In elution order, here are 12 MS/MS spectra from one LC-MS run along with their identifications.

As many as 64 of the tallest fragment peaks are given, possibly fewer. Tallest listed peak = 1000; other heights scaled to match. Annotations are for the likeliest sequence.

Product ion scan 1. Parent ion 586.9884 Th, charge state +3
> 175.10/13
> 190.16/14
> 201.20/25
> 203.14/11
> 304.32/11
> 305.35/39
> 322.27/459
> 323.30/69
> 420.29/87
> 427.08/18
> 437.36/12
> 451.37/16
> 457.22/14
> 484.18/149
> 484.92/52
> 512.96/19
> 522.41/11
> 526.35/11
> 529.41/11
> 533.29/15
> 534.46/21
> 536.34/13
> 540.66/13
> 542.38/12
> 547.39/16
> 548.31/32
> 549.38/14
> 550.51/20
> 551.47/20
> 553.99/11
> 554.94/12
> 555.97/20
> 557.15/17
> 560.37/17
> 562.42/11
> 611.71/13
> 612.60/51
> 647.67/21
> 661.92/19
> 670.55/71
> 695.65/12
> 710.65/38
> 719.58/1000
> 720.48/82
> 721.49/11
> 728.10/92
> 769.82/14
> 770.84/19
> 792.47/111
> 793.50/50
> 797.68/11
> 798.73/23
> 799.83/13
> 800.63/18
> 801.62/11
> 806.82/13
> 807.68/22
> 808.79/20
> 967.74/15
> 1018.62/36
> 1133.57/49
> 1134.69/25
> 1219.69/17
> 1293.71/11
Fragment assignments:
322.27	y(2)
792.47	y(7)
670.55	y(9)(2+)
420.29	b(1)
484.18	b(3)(2+)
548.31	b(5)(2+)
612.60	b(6)(2+)
719.58	b(8)(2+)
305.35	y(2)-17
710.65	b(8)-18(2+)
793.50	y(7) M+1
Rank 1: (itraq8)-DK(itraq8)DGAQVDFR 99%
Monoisotopic mass: 1757.9522 Da; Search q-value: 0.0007; Observed mass: 1757.943 Da; Residues the ladder does not order: K2-D3, G4-A5, V7-D8, F9-R10

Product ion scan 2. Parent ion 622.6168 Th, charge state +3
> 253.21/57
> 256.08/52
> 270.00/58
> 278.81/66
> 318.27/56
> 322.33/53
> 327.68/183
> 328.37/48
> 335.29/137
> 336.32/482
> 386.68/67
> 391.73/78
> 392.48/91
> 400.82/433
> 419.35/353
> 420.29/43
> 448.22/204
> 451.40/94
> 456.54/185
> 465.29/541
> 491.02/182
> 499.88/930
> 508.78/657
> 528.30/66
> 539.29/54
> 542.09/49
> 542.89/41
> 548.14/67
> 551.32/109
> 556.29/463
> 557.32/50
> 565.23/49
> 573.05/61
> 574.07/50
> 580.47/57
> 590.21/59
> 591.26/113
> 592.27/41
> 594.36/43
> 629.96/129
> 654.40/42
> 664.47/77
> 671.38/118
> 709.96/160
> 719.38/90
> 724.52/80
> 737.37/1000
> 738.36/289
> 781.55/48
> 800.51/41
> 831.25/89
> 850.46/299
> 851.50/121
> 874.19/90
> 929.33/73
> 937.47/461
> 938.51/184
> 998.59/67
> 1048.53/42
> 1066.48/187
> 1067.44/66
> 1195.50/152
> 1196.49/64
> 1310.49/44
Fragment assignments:
335.29	y(2)
448.22	y(3)
737.37	y(5)
850.46	y(6)
937.47	y(7)
1066.48	y(8)
1195.50	y(9)
1310.49	y(10)
724.52	y(11)(2+)
419.35	b(1)
556.29	b(2)
278.81	b(2)(2+)
671.38	b(3)
336.32	b(3)(2+)
800.51	b(4)
400.82	b(4)(2+)
929.33	b(5)
465.29	b(5)(2+)
508.78	b(6)(2+)
565.23	b(7)(2+)
629.96	b(8)(2+)
709.96	b(9)(2+)
591.26	y(4)-17
719.38	y(5)-18
1048.53	y(8)-18
539.29	b(2)-17
654.40	b(3)-17
998.59	b(6)-18
499.88	b(6)-18(2+)
528.30	a(2)
420.29	b(1) M+1
557.32	b(2) M+1
592.27	y(4)-17 M+1
738.36	y(5) M+1
851.50	y(6) M+1
938.51	y(7) M+1
1067.44	y(8) M+1
1196.49	y(9) M+1
Rank 1: (itraq8)-NHDEESLEC(cam)LC(cam)R 99%
Monoisotopic mass: 1864.8351 Da; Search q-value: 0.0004; Observed mass: 1864.829 Da; Residues the ladder does not order: C11-R12

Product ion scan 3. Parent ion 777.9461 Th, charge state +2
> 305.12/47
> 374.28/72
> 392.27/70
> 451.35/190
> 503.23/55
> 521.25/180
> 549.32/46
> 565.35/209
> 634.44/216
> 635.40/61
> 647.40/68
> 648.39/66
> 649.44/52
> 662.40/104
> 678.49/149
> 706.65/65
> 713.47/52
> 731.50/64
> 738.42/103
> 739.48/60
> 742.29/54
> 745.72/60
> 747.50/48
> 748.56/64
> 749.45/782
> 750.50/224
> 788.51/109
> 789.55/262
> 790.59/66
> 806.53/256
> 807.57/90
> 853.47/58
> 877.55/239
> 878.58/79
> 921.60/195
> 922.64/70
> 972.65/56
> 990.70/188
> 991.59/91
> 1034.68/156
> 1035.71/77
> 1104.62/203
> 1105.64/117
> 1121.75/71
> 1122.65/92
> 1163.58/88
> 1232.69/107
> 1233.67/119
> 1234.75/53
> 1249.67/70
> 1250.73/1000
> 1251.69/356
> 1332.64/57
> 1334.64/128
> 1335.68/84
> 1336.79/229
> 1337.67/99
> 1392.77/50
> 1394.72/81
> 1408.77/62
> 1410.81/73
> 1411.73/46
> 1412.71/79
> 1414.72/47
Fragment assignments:
451.35	y(1)
565.35	y(2)
678.49	y(3)
806.53	y(4)
921.60	y(5)
1034.68	y(6)
1163.58	y(7)
392.27	b(1)
521.25	b(2)
634.44	b(3)
749.45	b(4)
877.55	b(5)
990.70	b(6)
1104.62	b(7)
788.51	y(4)-18
789.55	y(4)-17
503.23	b(2)-18
731.50	b(4)-18
972.65	b(6)-18
635.40	b(3) M+1
750.50	b(4) M+1
790.59	y(4)-17 M+1
807.57	y(4) M+1
878.58	b(5) M+1
922.64	y(5) M+1
991.59	b(6) M+1
1035.71	y(6) M+1
1105.64	b(7) M+1
Rank 1: (itraq8)-SEIDQINK(itraq8) 99%
Monoisotopic mass: 1553.8874 Da; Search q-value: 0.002; Observed mass: 1553.878 Da; Residues the ladder does not order: none

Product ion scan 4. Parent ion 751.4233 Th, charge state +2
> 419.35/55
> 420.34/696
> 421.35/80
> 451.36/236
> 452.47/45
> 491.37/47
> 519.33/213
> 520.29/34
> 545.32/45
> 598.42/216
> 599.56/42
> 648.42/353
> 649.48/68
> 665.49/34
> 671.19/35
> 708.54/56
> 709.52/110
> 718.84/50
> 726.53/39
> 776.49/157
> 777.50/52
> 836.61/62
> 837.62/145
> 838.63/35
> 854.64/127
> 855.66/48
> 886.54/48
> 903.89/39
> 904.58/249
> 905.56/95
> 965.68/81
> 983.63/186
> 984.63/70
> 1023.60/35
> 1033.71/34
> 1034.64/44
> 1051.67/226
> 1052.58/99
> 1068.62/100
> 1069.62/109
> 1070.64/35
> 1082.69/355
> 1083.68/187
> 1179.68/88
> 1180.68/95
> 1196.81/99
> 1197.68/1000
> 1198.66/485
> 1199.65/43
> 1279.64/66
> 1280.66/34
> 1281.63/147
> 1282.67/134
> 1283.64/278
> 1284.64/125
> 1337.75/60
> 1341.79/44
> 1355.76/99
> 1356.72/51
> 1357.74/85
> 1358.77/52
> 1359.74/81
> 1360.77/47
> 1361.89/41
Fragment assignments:
451.36	y(1)
598.42	y(2)
726.53	y(3)
854.64	y(4)
983.63	y(5)
1082.69	y(6)
420.34	b(1)
519.33	b(2)
648.42	b(3)
776.49	b(4)
904.58	b(5)
1051.67	b(6)
708.54	y(3)-18
709.52	y(3)-17
836.61	y(4)-18
837.62	y(4)-17
965.68	y(5)-18
886.54	b(5)-18
1033.71	b(6)-18
1034.64	b(6)-17
491.37	a(2)
1023.60	a(6)
421.35	b(1) M+1
452.47	y(1) M+1
520.29	b(2) M+1
599.56	y(2) M+1
649.48	b(3) M+1
777.50	b(4) M+1
838.63	y(4)-17 M+1
855.66	y(4) M+1
905.56	b(5) M+1
984.63	y(5) M+1
1052.58	b(6) M+1
1083.68	y(6) M+1
Rank 1: (itraq8)-DVEQQFK(itraq8) 99%
Monoisotopic mass: 1500.8398 Da; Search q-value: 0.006; Observed mass: 1500.832 Da; Residues the ladder does not order: none

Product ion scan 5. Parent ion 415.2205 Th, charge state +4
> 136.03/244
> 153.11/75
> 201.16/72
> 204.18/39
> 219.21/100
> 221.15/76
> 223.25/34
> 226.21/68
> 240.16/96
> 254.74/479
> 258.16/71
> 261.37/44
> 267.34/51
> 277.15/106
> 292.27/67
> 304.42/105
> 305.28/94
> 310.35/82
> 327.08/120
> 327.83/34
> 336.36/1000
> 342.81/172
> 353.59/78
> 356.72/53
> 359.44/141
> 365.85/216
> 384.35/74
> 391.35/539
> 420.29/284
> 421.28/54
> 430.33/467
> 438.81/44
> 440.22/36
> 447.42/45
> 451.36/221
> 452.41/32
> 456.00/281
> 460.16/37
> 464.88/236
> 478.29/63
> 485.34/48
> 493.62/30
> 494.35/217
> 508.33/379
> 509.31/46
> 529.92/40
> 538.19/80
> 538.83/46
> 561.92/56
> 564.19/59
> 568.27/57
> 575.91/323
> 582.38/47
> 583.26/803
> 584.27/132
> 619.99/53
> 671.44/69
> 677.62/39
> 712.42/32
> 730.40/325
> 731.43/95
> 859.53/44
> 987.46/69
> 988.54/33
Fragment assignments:
451.36	y(1)
226.21	y(1)(2+)
508.33	y(2)
254.74	y(2)(2+)
671.44	y(3)
336.36	y(3)(2+)
464.88	y(5)(2+)
538.19	y(6)(2+)
619.99	y(7)(2+)
420.29	b(1)
583.26	b(2)
730.40	b(3)
365.85	b(3)(2+)
859.53	b(4)
430.33	b(4)(2+)
987.46	b(5)
494.35	b(5)(2+)
575.91	b(6)(2+)
456.00	y(5)-18(2+)
712.42	b(3)-18
136.03	Imm-Y
452.41	y(1) M+1
509.31	y(2) M+1
584.27	b(2) M+1
731.43	b(3) M+1
988.54	b(5) M+1
Rank 1: (itraq8)-DYFEQYGK(itraq8) 99%
Monoisotopic mass: 1656.8609 Da; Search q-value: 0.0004; Observed mass: 1656.853 Da; Residues the ladder does not order: none

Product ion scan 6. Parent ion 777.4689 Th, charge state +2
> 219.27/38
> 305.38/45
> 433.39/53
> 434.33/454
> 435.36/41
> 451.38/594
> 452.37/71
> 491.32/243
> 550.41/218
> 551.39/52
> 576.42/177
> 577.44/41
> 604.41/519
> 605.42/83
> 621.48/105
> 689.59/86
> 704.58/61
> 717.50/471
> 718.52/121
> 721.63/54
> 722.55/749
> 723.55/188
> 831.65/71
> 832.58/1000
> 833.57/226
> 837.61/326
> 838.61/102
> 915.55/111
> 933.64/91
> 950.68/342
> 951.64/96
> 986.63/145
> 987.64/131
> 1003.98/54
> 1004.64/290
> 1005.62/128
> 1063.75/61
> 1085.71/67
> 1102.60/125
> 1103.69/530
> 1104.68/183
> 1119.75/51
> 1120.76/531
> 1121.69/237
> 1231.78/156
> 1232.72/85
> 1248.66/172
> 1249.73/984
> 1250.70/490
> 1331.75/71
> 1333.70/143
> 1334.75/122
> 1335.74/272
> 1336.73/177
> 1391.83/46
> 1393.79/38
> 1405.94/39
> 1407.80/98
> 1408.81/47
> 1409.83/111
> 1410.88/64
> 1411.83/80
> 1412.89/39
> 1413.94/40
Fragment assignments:
451.38	y(1)
550.41	y(2)
621.48	y(3)
722.55	y(4)
837.61	y(5)
950.68	y(6)
1063.75	y(7)
1120.76	y(8)
434.33	b(1)
491.32	b(2)
604.41	b(3)
717.50	b(4)
832.58	b(5)
1004.64	b(7)
1103.69	b(8)
433.39	y(1)-18
704.58	y(4)-18
915.55	b(6)-18
986.63	b(7)-18
1085.71	b(8)-18
576.42	a(3)
933.64	b(6) or y(6)-17
435.36	b(1) M+1
452.37	y(1) M+1
551.39	y(2) M+1
605.42	b(3) M+1
718.52	b(4) M+1
723.55	y(4) M+1
833.57	b(5) M+1
838.61	y(5) M+1
951.64	y(6) M+1
1005.62	b(7) M+1
1104.68	b(8) M+1
1121.69	y(8) M+1
Rank 1: (itraq8)-EGLIDTAVK(itraq8) 99%
Monoisotopic mass: 1552.9286 Da; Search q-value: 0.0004; Observed mass: 1552.923 Da; Residues the ladder does not order: none

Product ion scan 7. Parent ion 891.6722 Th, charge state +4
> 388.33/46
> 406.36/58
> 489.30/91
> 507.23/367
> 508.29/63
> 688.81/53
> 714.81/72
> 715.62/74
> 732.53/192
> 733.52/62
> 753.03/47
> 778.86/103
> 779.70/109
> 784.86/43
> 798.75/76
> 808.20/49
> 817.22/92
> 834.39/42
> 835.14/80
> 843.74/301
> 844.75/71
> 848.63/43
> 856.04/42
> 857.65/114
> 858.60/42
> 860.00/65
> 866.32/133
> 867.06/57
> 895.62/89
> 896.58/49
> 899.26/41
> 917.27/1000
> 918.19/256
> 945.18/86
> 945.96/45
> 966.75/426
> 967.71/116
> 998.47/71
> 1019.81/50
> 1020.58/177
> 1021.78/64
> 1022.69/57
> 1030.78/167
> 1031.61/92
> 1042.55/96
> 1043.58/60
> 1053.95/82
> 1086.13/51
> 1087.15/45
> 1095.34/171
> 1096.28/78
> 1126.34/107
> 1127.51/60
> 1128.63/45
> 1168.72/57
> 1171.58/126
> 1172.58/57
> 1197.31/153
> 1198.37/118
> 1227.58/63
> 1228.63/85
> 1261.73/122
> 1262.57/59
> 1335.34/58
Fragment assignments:
778.86	y(9)(2+)
843.74	y(10)(2+)
917.27	y(11)(2+)
966.75	y(12)(2+)
1030.78	y(13)(2+)
1095.34	y(14)(2+)
1168.72	y(15)(2+)
779.70	y(15)(3+)
1197.31	y(16)(2+)
1261.73	y(17)(2+)
1335.34	y(18)(2+)
945.18	y(19)(3+)
406.36	b(1)
507.23	b(2)
732.53	b(4)
895.62	b(5)
1042.55	b(6)
1171.58	b(7)
1228.63	b(8)
817.22	b(11)(2+)
866.32	b(12)(2+)
489.30	b(2)-18
857.65	b(12)-18(2+)
508.29	b(2) M+1
733.52	b(4) M+1
896.58	b(5) M+1
1043.58	b(6) M+1
1172.58	b(7) M+1
Rank 1: (itraq8)-TTPQYM(ox)EGM(ox)EQVFEQC(cam)QQFEEK(itraq8)R 99%
Monoisotopic mass: 3562.6628 Da; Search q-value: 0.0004; Observed mass: 3562.660 Da; Residues the ladder does not order: P3-Q4, Q15-R23

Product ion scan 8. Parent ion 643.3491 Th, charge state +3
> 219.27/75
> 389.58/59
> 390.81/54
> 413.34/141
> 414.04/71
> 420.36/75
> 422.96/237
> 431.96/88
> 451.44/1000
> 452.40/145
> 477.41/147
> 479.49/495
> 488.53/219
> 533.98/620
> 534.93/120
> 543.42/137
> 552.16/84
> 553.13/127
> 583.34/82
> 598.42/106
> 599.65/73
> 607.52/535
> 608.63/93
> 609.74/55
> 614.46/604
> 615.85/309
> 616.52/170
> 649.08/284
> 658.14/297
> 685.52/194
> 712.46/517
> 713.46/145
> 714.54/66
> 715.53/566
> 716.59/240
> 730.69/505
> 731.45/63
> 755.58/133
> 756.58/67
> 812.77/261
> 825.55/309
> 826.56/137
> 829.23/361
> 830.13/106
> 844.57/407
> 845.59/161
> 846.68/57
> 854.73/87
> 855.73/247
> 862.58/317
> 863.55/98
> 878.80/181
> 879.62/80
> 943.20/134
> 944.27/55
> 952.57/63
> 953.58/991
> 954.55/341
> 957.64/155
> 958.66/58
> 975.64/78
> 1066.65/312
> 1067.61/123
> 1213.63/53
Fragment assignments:
451.44	y(1)
614.46	y(2)
715.53	y(3)
862.58	y(4)
431.96	y(4)(2+)
975.64	y(5)
488.53	y(5)(2+)
420.36	b(1)
583.34	b(2)
712.46	b(3)
825.55	b(4)
413.34	b(4)(2+)
953.58	b(5)
477.41	b(5)(2+)
1066.65	b(6)
533.98	b(6)(2+)
1213.63	b(7)
607.52	b(7)(2+)
658.14	b(8)(2+)
844.57	y(4)-18
957.64	y(5)-18
543.42	y(6)-18(2+)
598.42	b(7)-18(2+)
649.08	b(8)-18(2+)
730.69	b(9)-18(2+)
452.40	y(1) M+1
713.46	b(3) M+1
716.59	y(3) M+1
826.56	b(4) M+1
845.59	y(4)-18 M+1
863.55	y(4) M+1
954.55	b(5) M+1
1067.61	b(6) M+1
Rank 1: (itraq8)-DYELQLM(ox)TYK(itraq8) 99%
Monoisotopic mass: 1927.0222 Da; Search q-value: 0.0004; Observed mass: 1927.025 Da; Residues the ladder does not order: none

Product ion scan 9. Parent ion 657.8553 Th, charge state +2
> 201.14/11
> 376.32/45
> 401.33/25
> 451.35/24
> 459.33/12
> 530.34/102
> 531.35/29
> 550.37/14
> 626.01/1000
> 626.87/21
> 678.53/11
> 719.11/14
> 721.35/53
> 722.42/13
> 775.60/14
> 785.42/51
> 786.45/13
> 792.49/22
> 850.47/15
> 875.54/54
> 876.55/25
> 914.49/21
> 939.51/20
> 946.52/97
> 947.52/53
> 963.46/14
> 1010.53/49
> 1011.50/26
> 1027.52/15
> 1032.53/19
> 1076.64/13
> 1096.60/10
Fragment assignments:
401.33	y(3)
530.34	y(4)
792.49	y(6)
939.51	y(7)
376.32	b(1)
785.42	b(4)
914.49	b(5)
1027.52	b(6)
1010.53	b(6)-17
531.35	y(4) M+1
786.45	b(4) M+1
1011.50	b(6)-17 M+1
Rank 1: (itraq8)-AM(ox)FDEILR 90%
Monoisotopic mass: 1313.6956 Da; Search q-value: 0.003; Observed mass: 1313.696 Da; Residues the ladder does not order: F3-D4, L7-R8

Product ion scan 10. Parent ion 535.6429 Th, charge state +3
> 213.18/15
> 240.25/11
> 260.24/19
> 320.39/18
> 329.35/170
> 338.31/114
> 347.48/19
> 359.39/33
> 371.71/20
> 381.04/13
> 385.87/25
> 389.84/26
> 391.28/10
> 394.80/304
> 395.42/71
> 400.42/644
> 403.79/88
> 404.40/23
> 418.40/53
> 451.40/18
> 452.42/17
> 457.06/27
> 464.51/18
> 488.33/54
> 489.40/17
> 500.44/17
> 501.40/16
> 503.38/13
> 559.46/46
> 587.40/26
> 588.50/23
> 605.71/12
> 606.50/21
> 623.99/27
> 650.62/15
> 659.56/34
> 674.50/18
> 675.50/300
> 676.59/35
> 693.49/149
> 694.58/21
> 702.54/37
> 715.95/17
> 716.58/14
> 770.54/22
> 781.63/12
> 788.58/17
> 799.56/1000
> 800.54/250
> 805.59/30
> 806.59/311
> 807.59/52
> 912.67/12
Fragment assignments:
359.39	y(3)
488.33	y(4)
587.40	y(5)
702.54	y(6)
799.56	y(7)
400.42	y(7)(2+)
457.06	y(8)(2+)
418.40	b(1)
606.50	b(3)
693.49	b(4)
806.59	b(5)
403.79	b(5)(2+)
559.46	b(8)(2+)
623.99	b(9)(2+)
659.56	b(10)(2+)
675.50	b(4)-18
338.31	b(4)-18(2+)
489.40	y(4) M+1
676.59	b(4)-18 M+1
694.58	b(4) M+1
800.54	y(7) M+1
807.59	b(5) M+1
Rank 1: (itraq8)-LTSSLPDVEALR 99%
Monoisotopic mass: 1603.9088 Da; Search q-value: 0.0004; Observed mass: 1603.907 Da; Residues the ladder does not order: T2-S3, L11-R12

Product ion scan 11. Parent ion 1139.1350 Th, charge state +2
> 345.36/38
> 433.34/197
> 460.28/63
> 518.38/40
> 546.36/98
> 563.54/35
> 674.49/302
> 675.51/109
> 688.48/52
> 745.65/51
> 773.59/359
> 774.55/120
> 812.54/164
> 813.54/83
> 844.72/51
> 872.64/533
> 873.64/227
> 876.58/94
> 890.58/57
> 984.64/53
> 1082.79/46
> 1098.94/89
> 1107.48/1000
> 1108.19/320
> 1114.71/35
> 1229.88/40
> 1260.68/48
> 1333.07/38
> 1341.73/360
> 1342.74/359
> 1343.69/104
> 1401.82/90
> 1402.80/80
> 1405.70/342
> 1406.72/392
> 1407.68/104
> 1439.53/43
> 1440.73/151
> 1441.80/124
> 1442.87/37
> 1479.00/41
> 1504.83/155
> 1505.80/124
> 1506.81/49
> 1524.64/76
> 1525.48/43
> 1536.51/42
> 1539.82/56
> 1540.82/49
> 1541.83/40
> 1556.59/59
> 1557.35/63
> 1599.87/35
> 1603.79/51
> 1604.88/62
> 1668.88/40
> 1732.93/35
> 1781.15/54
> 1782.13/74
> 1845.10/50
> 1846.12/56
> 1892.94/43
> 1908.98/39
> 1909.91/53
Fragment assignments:
876.58	y(7)
1405.70	y(12)
1504.83	y(13)
1603.79	y(14)
1845.10	y(16)
433.34	b(1)
546.36	b(2)
674.49	b(3)
773.59	b(4)
872.64	b(5)
1082.79	b(7)
1229.88	b(8)
1401.82	b(10)
518.38	a(2)
745.65	a(4)
844.72	a(5)
675.51	b(3) M+1
774.55	b(4) M+1
873.64	b(5) M+1
1402.80	b(10) M+1
1505.80	y(13) M+1
1604.88	y(14) M+1
1846.12	y(16) M+1
Rank 1: (itraq8)-QLQVVPLFGDM(ox)QIELAR 99%
Monoisotopic mass: 2276.2505 Da; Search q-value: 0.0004; Observed mass: 2276.255 Da; Residues the ladder does not order: P6-L7, G9-D10, M11-R17

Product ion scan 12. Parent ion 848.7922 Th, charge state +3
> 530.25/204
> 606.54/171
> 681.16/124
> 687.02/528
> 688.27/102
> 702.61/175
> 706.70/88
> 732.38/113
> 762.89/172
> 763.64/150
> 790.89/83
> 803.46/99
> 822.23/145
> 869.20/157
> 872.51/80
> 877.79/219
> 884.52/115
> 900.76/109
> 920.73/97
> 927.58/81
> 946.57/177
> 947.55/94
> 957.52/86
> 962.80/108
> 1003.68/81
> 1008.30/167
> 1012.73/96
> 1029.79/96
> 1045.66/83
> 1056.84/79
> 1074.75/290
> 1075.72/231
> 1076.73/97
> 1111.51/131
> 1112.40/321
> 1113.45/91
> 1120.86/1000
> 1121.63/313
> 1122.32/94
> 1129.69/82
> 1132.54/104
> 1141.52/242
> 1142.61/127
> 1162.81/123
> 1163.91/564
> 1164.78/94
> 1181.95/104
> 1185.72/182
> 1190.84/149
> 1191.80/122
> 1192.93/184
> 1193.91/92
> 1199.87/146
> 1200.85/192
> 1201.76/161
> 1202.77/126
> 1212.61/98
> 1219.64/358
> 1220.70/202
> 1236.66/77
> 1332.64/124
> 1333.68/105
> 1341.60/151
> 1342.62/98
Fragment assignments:
530.25	y(4)
1332.64	y(8)
702.61	y(9)(2+)
1029.79	y(14)(2+)
687.02	y(14)(3+)
884.52	b(7)
1141.52	b(9)
1212.61	b(10)
1341.60	b(11)
1008.30	b(14)(2+)
1056.84	b(15)-17(2+)
1185.72	b(17)(2+) or y(7)-18
1142.61	b(9) M+1
1333.68	y(8) M+1
1342.62	b(11) M+1
Rank 1: (ac)-SELDQLRQEAEQLK(itraq8)NQIR 99%
Monoisotopic mass: 2543.3610 Da; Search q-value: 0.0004; Observed mass: 2543.355 Da; Residues the ladder does not order: S1-D4, Q5-R7, Q8-E9, Q12-K14, N15-R18

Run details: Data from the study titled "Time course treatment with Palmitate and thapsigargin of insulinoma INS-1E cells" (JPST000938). Sample from Rattus rattus. Sample details: material: INS-1E insulinoma cells; strain: INS-1E. Peptides were generated by digestion with trypsin. These are CID spectra acquired on LTQ Orbitrap Velos. Fragment masses are of low resolution, good to about 0.5 m/z.